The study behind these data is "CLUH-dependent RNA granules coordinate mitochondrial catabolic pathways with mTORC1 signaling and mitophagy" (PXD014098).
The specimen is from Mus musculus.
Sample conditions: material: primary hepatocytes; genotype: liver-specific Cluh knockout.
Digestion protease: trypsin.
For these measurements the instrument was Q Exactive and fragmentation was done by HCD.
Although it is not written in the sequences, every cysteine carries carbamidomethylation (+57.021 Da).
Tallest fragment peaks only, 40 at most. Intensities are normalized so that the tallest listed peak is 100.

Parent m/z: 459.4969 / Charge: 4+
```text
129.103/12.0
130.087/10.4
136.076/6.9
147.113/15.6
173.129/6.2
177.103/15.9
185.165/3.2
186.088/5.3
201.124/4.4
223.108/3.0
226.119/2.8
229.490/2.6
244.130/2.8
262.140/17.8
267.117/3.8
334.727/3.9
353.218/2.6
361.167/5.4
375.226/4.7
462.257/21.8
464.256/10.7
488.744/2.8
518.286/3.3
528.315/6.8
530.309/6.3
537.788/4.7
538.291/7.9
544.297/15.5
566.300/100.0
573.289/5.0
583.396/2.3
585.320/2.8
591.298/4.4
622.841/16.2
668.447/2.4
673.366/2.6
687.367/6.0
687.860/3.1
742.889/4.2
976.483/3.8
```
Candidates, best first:
1. GFLLRDRGTDLESLDK: probable
Calculated monoisotopic mass: 1833.9585 Da; Precursor error: +0.0 ppm; Matched intensity: 72%; Backbone bonds with an ion: 7 of 15; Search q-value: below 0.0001; From protein: ATP-dependent zinc metalloprotease YME1L1 (Yme1l1, O88967); Taxon: Mus musculus; Observed mass: 1833.958 Da; Order taken from the database: G1-F2, L3-D10
Labelled peaks: y1-H2O = 129.103 | y1-NH3 = 130.087 | y1 = 147.113 | internal SL-CO = 173.129 | a2 = 177.103 | internal SL = 201.124 | y2-H2O = 244.130 | y2 = 262.140 | y3 = 375.226 | y4 = 462.257 | y14+++ = 544.297 | b10++ = 566.300 | y5-H2O = 573.289 | y5 = 591.298 | b11++ = 622.841 | b12++ = 687.367